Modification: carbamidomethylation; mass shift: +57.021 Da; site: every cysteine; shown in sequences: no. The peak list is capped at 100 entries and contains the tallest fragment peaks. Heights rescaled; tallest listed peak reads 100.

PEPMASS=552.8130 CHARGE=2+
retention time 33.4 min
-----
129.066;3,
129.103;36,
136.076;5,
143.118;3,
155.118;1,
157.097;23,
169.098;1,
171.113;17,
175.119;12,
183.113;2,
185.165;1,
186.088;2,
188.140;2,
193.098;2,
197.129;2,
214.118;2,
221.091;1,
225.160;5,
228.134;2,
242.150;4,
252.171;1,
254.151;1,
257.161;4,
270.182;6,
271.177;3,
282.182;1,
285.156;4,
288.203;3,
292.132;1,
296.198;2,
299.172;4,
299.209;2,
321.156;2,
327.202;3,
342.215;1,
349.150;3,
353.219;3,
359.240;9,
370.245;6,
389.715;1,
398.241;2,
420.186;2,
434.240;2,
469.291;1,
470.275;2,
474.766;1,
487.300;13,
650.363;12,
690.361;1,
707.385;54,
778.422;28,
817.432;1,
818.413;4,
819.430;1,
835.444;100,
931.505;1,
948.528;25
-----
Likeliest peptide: GVLGAGYQALR [near certain]
Modified residues: none | Elemental formula: C49H81N15O14 | Calculated mass: 1103.6087 Da | Intensity explained: 91% | Cleavages seen: 9 of 10 | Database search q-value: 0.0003 | From protein: Inhibitor of nuclear factor kappa-B kinase subunit epsilon (IKBKE, Q14164) | Protein positions: 417-427 | Protein's organism: Homo sapiens | Observed mass: 1103.611 Da | Order not fixed by the main ion series: G1-V2
What each peak is: {"int. GA": 129.066, "a(2)": 129.103, "immonium Y": 136.076, "int. LG-CO": 143.118, "b(2)": 157.097, "int. LG": 171.113, "y(1)": 175.119, "int. GAG": 186.088, "int. GY-CO": 193.098, "int. GY": 221.091, "int. LGA": 242.150, "b(3)-H2O": 252.171, "b(3)": 270.182, "y(2)-NH3": 271.177, "y(2)": 288.203, "int. YQ": 292.132, "int. LGAG": 299.172, "a(4)": 299.209, "b(4)": 327.202, "y(3)-NH3": 342.215, "int. GYQ": 349.150, "y(3)": 359.240, "a(5)": 370.245, "y(7)^2": 389.715, "b(5)": 398.241, "int. AGYQ": 420.186, "y(4)-H2O": 469.291, "y(4)-NH3": 470.275, "y(9)^2": 474.766, "y(4)": 487.300, "y(5)": 650.363, "y(6)-NH3": 690.361, "y(6)": 707.385, "y(7)": 778.422, "y(8)-NH3": 818.413, "y(8)": 835.444, "y(9)-NH3": 931.505, "y(9)": 948.528}

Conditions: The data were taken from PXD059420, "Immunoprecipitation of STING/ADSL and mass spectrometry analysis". Source organism: Homo sapiens. Sample conditions: strain: BT-549; material: cells; genotype: Flag-STING expression; treatment: anti-Flag immunoprecipitation. The proteins had been digested by trypsin. Instrument = LTQ Orbitrap Elite; fragmentation = HCD.